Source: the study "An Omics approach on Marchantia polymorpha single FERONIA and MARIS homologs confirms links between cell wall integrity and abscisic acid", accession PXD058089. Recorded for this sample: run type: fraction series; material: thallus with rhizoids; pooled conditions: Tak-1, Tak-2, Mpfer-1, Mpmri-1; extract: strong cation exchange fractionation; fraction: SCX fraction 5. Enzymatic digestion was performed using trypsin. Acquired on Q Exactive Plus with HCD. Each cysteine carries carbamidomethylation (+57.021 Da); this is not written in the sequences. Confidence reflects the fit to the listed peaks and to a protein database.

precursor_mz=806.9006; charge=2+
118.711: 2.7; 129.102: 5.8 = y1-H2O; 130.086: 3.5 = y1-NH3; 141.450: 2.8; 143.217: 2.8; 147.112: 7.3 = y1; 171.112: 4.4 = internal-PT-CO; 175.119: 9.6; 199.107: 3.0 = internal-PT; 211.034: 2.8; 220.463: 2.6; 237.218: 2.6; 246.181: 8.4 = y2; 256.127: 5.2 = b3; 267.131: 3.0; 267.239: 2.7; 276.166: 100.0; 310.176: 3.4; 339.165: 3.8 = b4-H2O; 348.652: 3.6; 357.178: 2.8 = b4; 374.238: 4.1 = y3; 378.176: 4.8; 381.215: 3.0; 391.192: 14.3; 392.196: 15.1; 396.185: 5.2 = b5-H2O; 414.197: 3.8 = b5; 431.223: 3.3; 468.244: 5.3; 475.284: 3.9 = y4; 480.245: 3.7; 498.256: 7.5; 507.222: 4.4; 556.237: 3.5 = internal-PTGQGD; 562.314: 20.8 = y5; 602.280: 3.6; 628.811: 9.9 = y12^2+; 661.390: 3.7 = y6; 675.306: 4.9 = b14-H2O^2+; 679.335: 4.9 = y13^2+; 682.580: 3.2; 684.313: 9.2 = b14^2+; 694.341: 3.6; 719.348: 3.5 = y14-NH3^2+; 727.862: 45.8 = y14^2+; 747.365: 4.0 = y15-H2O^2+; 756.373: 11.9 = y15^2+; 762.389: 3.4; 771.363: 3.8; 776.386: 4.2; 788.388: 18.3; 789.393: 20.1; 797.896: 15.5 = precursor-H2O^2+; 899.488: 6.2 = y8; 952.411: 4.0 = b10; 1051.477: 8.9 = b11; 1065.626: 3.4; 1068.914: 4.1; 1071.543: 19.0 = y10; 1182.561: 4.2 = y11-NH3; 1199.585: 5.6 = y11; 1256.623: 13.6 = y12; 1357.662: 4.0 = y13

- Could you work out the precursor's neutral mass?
  Evaluating 2 × (m/z − 1.00728) gives 1611.787 Da.

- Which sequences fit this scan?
  TGPTGQGDTHVSTQVK
Match probability: 0.99

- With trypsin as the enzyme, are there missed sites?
  The peptide contains none.

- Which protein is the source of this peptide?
  non-specific serine/threonine protein kinase (AXG93_4012s1270, A0A176VN33), residues 407 to 422; number of other genes with the same peptide: 1.